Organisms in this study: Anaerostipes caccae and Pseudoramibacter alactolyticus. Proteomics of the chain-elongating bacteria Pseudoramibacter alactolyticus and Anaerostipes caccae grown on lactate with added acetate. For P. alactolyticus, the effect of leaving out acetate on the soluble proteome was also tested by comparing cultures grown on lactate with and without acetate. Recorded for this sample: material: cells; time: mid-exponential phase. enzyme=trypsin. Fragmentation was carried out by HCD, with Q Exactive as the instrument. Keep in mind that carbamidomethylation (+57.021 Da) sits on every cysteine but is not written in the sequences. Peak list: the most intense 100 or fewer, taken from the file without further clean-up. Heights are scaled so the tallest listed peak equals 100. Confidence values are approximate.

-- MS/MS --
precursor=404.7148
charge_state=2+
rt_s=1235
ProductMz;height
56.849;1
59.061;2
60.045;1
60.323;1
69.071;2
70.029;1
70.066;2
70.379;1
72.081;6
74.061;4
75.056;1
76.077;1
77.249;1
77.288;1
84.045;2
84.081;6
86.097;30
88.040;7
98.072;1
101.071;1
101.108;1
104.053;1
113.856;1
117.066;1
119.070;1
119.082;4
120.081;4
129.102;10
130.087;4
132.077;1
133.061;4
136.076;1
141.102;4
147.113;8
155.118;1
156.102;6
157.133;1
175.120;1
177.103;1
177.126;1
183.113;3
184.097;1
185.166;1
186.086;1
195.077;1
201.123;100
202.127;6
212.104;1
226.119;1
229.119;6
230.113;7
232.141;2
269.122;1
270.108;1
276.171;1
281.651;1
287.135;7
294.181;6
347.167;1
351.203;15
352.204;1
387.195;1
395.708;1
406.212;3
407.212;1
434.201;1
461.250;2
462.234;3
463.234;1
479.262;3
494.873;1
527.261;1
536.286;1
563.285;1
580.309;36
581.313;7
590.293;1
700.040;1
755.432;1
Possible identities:
  DITQGFK (confidence 99%)
Mods: none; Molecular formula: C36H57N9O12; Theoretical neutral mass: 807.4127 Da; Intensity explained: 80%; Bond coverage: 5 of 6; Protein: UPF0145 protein ANACAC_00028 (ANACAC_00028, B0M901); Residues: 33-39; Organism: Anaerostipes caccae
Explained peaks: 74.061 = T immonium | 84.045 = Q-NH3 immonium | 84.081 = K-NH3 immonium | 86.097 = L/I immonium | 88.040 = a1 | 101.071 = Q immonium | 101.108 = K immonium | 120.081 = F immonium | 129.102 = y1-H2O | 130.087 = y1-NH3 | 147.113 = y1 | 186.086 = internal QG | 201.123 = a2 | 202.127 = a2 iso1 | 212.104 = internal TQ-H2O | 229.119 = b2 | 230.113 = internal TQ | 276.171 = y2-H2O | 281.651 = y5-H2O^2+ | 287.135 = internal TQG | 294.181 = y2 | 351.203 = y3 | 352.204 = y3 iso1 | 395.708 = prec-H2O^2+ | 434.201 = internal TQGF | 461.250 = y4-H2O | 462.234 = y4-NH3 | 463.234 = y4-NH3 iso1 | 479.262 = y4 | 563.285 = y5-NH3 | 580.309 = y5 | 581.313 = y5 iso1